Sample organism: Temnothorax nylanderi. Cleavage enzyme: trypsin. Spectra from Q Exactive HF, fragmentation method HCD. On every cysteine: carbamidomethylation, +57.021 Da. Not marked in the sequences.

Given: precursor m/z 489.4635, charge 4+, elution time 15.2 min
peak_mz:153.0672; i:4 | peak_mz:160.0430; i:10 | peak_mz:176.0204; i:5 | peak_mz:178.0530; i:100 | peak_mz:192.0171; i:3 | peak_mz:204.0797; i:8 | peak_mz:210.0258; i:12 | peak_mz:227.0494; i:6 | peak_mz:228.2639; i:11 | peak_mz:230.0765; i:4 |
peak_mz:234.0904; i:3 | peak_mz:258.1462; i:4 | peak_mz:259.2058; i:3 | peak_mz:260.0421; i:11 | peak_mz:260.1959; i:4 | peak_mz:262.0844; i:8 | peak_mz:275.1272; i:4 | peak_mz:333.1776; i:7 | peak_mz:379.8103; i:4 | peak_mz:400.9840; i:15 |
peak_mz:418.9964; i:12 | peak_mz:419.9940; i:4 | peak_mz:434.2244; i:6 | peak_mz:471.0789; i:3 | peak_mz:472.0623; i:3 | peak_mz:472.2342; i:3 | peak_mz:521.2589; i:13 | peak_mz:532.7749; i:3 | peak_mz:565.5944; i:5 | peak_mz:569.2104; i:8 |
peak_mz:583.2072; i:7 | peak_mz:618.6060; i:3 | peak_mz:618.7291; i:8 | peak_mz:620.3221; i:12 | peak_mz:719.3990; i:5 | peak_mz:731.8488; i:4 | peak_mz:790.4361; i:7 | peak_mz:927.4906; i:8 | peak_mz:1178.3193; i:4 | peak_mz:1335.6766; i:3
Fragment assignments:
m/z 333.1776: y3+ +GEK
m/z 434.2244: y4+ +T
m/z 521.2589: y5+ +S
m/z 620.3221: y6+ +V
m/z 719.3990: y7+ +V
m/z 790.4361: y8+ +A
m/z 927.4906: y9+ +H
m/z 532.7749: y10++ +H
m/z 731.8488: y13++ +TCH
m/z 618.6060: y16+++ +CCA
m/z 262.0844: b2+ +TC
m/z 583.2072: b9++
m/z 618.7291: b10++ +A
m/z 258.1462: y2-H2O+
m/z 234.0904: a2+
Best match: TCCATCHHHAVVSTGEK (confidence 99%)
Elemental formula: C77H123N27O27S3 | Error: +0.3 ppm | Matched intensity: 28%